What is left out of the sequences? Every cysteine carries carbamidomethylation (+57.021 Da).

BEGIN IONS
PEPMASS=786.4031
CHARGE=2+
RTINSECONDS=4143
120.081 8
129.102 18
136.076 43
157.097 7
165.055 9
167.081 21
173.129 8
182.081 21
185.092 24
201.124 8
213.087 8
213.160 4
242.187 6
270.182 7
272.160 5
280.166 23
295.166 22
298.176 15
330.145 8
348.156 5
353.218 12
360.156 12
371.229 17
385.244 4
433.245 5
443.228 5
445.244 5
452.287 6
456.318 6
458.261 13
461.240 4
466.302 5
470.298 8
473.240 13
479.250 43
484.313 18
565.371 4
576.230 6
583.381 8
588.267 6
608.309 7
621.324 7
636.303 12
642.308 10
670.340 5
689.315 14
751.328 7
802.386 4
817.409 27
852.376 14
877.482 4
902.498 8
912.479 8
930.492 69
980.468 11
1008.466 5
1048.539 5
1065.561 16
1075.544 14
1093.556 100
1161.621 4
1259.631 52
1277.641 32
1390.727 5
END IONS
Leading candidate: LKTDPDFLYPSIY (confidence 99%)
Modified residues: none
Formula: C76H110N14O22
Calculated mass: 1570.7919 Da
Explained intensity: 74%
Cleavages seen: 8 of 12
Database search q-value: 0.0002
Observed mass: 1570.792 Da
Residues whose order the peaks leave open: L1-K2, T3-D4, P5-D6, P10-S11
Assigned peaks:
- 182.081: y1
- 295.166: y2
- 479.250: y4
- 642.308: y5
- 242.187: b2
- 458.261: b4
- 670.340: b6
- 817.409: b7
- 930.492: b8
- 1093.556: b9
- 1277.641: b11
- 1390.727: b12
- 461.240: y4-18
- 912.479: b8-18
- 1075.544: b9-18
- 1259.631: b11-18
- 902.498: a8
- 1065.561: a9
- 157.097: internal PS-28
- 167.081: internal PS-18
- 173.129: internal SI-28
- 185.092: internal PS
- 201.124: internal SI
- 213.087: internal DP
- 280.166: internal PSI-18
- 298.176: internal PSI
- 330.145: internal YPS-18
- 348.156: internal YPS
- 360.156: internal PDF
- 473.240: internal PDFL
- 636.303: internal PDFLY
- 120.081: F immonium
- 136.076: Y immonium

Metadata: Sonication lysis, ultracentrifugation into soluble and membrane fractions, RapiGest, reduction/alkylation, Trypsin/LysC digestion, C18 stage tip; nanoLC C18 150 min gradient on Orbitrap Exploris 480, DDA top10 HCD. Digested with trypsin. Run on Orbitrap Exploris 480.